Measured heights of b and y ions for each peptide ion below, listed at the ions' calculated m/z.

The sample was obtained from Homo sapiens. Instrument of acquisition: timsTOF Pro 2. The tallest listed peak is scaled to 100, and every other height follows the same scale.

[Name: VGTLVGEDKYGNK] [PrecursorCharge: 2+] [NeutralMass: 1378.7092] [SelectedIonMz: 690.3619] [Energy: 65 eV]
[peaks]
258.1448:44% (b(3)); 318.1772:100% (y(3)); 371.2289:67% (b(4)); 481.2405:67% (y(4)); 609.3355:70% (y(5))
724.3624:46% (y(6)); 853.4050:54% (y(7)); 910.4265:75% (y(8)); 1009.4949:79% (y(9)); 1280.6481:59% (y(12))

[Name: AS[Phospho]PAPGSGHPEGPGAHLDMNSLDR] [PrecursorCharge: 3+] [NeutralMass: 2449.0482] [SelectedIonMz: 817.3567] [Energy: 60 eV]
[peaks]
175.1190:44% (y(1)); 290.1459:29% (y(2)); 336.0955:47% (b(3)); 403.2299:16% (y(3)); 407.1326:33% (b(4))
490.2620:46% (y(4)); 550.7613:42% (y(9) 2+); 561.2068:16% (b(6)); 586.2798:42% (y(10) 2+); 604.3049:75% (y(5))
611.7480:49% (b(13) 2+); 640.2588:5% (b(14) 2+); 663.3170:39% (y(12) 2+); 691.8277:53% (y(13) 2+); 735.3454:70% (y(6))
756.3490:42% (y(14) 2+); 804.8754:36% (y(15) 2+); 850.3723:57% (y(7)); 873.4048:43% (y(16) 2+); 945.4316:33% (y(18) 2+)
963.4564:99% (y(8)); 973.9423:48% (y(19) 2+); 1022.4687:100% (y(20) 2+); 1057.9873:55% (y(21) 2+); 1100.5153:25% (y(9))
1106.5137:30% (y(22) 2+); 1138.4756:44% (b(23) 2+); 1171.5525:29% (y(10)); 1228.5739:37% (y(11)); 1325.6267:31% (y(12))
1382.6481:20% (y(13)); 1608.7435:27% (y(15))

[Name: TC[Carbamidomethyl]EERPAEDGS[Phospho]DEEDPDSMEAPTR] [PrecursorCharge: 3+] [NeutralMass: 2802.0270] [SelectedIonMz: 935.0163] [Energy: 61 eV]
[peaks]
262.0856:7% (b(2)); 276.1666:28% (y(2)); 352.6734:48% (y(6) 2+); 373.2194:54% (y(3)); 391.1282:75% (b(3))
444.2565:86% (y(4)); 487.2058:35% (b(8) 2+); 502.2293:35% (y(9) 2+); 520.1708:55% (b(4)); 559.7428:50% (y(10) 2+)
573.2991:92% (y(5)); 624.2640:41% (y(11) 2+); 676.2719:63% (b(5)); 688.7853:37% (y(12) 2+); 704.3396:82% (y(6))
714.2427:52% (b(12) 2+); 746.2988:31% (y(13) 2+); 778.7640:72% (b(13) 2+); 791.3716:100% (y(7)); 829.7980:63% (y(14) 2+)
843.2853:38% (b(14) 2+); 844.3618:45% (b(7)); 900.7988:66% (b(15) 2+); 906.3986:65% (y(8)); 915.8222:46% (y(16) 2+)
973.4044:34% (b(8)); 1003.4513:84% (y(9)); 1006.8386:51% (b(17) 2+); 1050.3546:42% (b(18) 2+); 1064.3884:37% (y(19) 2+)
1088.4313:62% (b(9)); 1118.4783:24% (y(10)); 1145.4528:29% (b(10)); 1247.5209:24% (y(11)); 1271.4816:43% (y(22) 2+)
1376.5635:34% (y(12)); 1427.4780:14% (b(12)); 1685.5632:7% (b(14)); 1800.5902:19% (b(15)); 1830.6372:7% (y(16))

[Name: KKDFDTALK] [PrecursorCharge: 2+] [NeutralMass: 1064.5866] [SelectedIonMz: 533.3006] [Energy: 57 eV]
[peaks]
257.1972:91% (b(2)); 260.1969:58% (y(2)); 331.2340:71% (y(3)); 372.2242:64% (b(3)); 432.2816:77% (y(4))
519.2925:85% (b(4)); 547.3086:100% (y(5)); 634.3195:79% (b(5)); 694.3770:90% (y(6)); 735.3672:45% (b(6))
806.4043:47% (b(7)); 809.4039:59% (y(7)); 919.4883:76% (b(8)); 937.4989:38% (y(8))

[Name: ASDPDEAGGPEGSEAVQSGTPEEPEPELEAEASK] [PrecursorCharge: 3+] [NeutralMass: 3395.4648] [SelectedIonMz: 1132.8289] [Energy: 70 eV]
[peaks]
234.1448:21% (y(2)); 274.1034:4% (b(3)); 305.1819:15% (y(3)); 371.1561:4% (b(4)); 434.2245:18% (y(4))
486.1831:10% (b(5)); 487.2455:16% (y(9) 2+); 505.2617:46% (y(5)); 600.2932:45% (y(11) 2+); 615.2256:31% (b(6))
634.3043:15% (y(6)); 664.8145:19% (y(12) 2+); 686.2628:25% (b(7)); 729.3358:11% (y(13) 2+); 743.2842:24% (b(8))
747.3883:24% (y(7)); 777.8621:100% (y(14) 2+); 800.3057:12% (b(9)); 828.3860:14% (y(15) 2+); 856.8967:16% (y(16) 2+)
876.4309:12% (y(8)); 897.3585:2% (b(10)); 900.4127:19% (y(17) 2+); 964.4420:13% (y(18) 2+); 973.4836:21% (y(9))
1013.9762:11% (y(19) 2+); 1026.4010:26% (b(11)); 1049.4948:16% (y(20) 2+); 1083.4225:21% (b(12)); 1102.5262:13% (y(10))
1157.5321:2% (y(22) 2+); 1170.4546:14% (b(13)); 1186.0428:16% (y(23) 2+); 1199.5790:39% (y(11)); 1250.5641:7% (y(24) 2+)
1299.0905:18% (y(25) 2+); 1299.4972:15% (b(14)); 1327.6012:11% (y(26) 2+); 1328.6216:13% (y(12)); 1356.1119:8% (y(27) 2+)
1370.5343:2% (b(15)); 1391.6305:13% (y(28) 2+); 1469.6027:16% (b(16)); 1554.7169:39% (y(14)); 1597.6613:7% (b(17))
1619.7051:10% (y(32) 2+); 1655.7646:13% (y(15)); 1684.6932:2% (b(18)); 1712.7861:9% (y(16)); 1799.8181:10% (y(17))
1842.7625:14% (b(20))